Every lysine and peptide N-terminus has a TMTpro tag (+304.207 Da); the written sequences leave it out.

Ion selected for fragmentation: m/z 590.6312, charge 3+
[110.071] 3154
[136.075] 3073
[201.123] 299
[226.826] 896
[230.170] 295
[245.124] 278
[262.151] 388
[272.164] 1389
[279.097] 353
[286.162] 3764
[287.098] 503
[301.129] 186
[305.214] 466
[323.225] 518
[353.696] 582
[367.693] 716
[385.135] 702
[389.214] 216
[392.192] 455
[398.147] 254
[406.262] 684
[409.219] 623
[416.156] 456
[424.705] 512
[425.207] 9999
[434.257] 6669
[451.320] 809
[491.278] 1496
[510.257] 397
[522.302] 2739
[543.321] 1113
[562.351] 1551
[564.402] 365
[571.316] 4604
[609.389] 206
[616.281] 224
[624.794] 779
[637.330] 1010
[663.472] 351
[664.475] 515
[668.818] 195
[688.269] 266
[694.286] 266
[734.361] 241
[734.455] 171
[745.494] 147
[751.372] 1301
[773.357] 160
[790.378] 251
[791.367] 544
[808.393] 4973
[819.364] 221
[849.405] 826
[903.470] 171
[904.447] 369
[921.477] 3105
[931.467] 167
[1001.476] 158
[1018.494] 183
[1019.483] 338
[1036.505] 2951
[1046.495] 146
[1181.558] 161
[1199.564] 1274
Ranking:
- EHYDLGNDLFSR (prob. 0.99)
Formula: C72[13C]7H117N19[15N]2O25
Monoisotopic mass: 1768.8705 Da
Explained intensity: 82%
Measured neutral mass: 1768.872 Da
Order not shown by the fragments: S11-R12
Fragment annotation: 262.151 = y(2) +SR, 409.219 = y(3) +F, 522.302 = y(4) +L, 637.330 = y(5) +D, 751.372 = y(6) +N, 808.393 = y(7) +G, 921.477 = y(8) +L, 1036.505 = y(9) +D, 1199.564 = y(10) +Y, 668.818 = y(11)^2+ +H, 434.257 = b(1) +E, 571.316 = b(2) +H, 286.162 = b(2)^2+, 367.693 = b(3)^2+ +Y, 849.405 = b(4) +D, 425.207 = b(4)^2+, 510.257 = b(6)^2+ +LG, 624.794 = b(8)^2+ +ND, 245.124 = y(2)-NH3, 392.192 = y(3)-NH3, 790.378 = y(7)-H2O, 791.367 = y(7)-NH3, 903.470 = y(8)-H2O, 904.447 = y(8)-NH3, 1018.494 = y(9)-H2O, 1019.483 = y(9)-NH3, 1181.558 = y(10)-H2O, 616.281 = b(8)-NH3^2+, 406.262 = a(1), 543.321 = a(2), 279.097 = internal-YD, 287.098 = internal-GND, 301.129 = internal-HY, 416.156 = internal-HYD, 110.071 = Imm-H, 136.075 = Imm-Y, 305.214 = intact tag

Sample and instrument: The peptides result from digestion with trypsin. Instrument = Orbitrap Fusion Lumos.